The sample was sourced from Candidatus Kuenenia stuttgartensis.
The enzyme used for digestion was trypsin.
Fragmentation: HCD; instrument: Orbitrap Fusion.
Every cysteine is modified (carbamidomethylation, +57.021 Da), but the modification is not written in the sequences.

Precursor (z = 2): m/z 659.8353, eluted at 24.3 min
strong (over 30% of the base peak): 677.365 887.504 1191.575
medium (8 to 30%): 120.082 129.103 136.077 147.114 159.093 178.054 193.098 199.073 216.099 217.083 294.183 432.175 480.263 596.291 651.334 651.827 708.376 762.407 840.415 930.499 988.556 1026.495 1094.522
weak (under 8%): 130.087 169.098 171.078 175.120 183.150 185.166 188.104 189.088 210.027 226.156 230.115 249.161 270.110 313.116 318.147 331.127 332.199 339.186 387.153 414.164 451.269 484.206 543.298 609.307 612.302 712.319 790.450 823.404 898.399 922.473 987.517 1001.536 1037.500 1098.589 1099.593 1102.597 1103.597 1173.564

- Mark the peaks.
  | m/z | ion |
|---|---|
| 175.120 | y1 |
| 451.269 | y3 |
| 677.365 | y5 |
| 339.186 | y5 2+ |
| 790.450 | y6 |
| 887.504 | y7 |
| 988.556 | y8 |
| 1102.597 | y9 |
| 217.083 | b2 |
| 331.127 | b3 |
| 432.175 | b4 |
| 199.073 | b2-H2O |
| 313.116 | b3-H2O |
| 414.164 | b4-H2O |
| 189.088 | a2 |
| 136.077 | imm Y |
| 1103.597 | y9 M+1 |

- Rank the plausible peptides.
  DTNTPLPEIYR
Est. probability: 0.99
Probably mixed in: KPGDVDVEWFK, 2+, precursor 660.34. Ions: y1 147.114, b2 226.156, y2 294.183, y3 480.263, y4 609.307, b6 612.302, y5 708.376, y6 823.404, b8 840.415, y7 922.473, b9 1026.495, y8 1037.500, y9 1094.522, b10 1173.564, y10 1191.575